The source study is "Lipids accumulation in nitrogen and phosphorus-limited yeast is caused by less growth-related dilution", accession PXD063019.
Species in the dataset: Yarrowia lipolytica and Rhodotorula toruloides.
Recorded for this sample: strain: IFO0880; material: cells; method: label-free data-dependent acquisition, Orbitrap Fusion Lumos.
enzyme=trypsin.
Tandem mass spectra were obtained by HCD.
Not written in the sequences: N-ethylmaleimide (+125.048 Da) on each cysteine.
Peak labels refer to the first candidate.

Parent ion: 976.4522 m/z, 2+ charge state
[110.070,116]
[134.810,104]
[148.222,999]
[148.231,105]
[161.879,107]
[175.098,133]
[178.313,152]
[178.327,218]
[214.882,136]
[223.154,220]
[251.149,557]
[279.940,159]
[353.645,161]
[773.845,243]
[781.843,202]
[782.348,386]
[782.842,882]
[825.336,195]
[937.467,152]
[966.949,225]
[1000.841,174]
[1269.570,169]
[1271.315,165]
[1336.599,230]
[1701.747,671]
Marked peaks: {"1336.599": "y11+", "1701.747": "y14+ +SMF", "251.149": "b2+ +HL", "223.154": "a2+", "110.070": "imm H"}
ID: HLSMFAQDLTYGYYSR, probability 0.60